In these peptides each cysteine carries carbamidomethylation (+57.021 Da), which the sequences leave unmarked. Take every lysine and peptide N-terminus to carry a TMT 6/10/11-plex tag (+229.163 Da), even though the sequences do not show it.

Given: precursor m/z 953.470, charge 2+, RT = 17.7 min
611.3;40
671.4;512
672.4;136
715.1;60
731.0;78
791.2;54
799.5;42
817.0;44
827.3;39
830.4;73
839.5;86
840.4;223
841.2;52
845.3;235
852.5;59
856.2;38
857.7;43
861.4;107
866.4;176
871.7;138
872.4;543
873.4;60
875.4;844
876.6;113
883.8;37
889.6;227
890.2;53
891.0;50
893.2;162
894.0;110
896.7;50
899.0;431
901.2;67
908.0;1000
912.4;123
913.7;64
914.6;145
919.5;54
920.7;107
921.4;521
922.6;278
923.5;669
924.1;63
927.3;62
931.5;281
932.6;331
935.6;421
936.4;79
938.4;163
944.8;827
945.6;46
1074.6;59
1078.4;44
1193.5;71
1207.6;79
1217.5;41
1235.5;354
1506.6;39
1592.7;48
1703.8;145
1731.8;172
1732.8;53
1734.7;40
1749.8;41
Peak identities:
ion	m/z
y7	671.4
y8	827.3
y10	1074.6
y13²⁺	715.1
b6	919.5
b8	1235.5
b14	1731.8
b14²⁺	866.4
b6-H2O	901.2
a8	1207.6
a14	1703.8
precursor-H2O²⁺	944.8
b14 M+1	1732.8
Peptide: FTGHCSCRPGVSGVR
Reliability: secure
Theoretical neutral mass: 1904.9301 Da
Bonds covered: 6 of 14
Protein match: Laminin subunit beta-2 (LAMB2, P55268)
Protein's organism: Homo sapiens
Stretches of unproven order: F1-T2, G3-C5, P9-V14

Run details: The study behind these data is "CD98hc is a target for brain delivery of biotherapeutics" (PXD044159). Source species: Homo sapiens. The study engineers an Fc-based transport vehicle binding CD98hc (SLC3A2) to carry antibodies across the blood-brain barrier, and characterises its kinetics and biodistribution in knock-in mice and cynomolgus monkeys. These runs are TMT-multiplexed proteomics of isolated brain vessels (capillaries), likely used to profile membrane transporter targets such as CD98hc at the blood-brain barrier. The runs are two TMT sets, each split into 8 high-pH fractions. Digestion: trypsin. Fragmentation was carried out by CID, with Orbitrap Fusion as the instrument. Fragment m/z values are accurate only to about 0.5.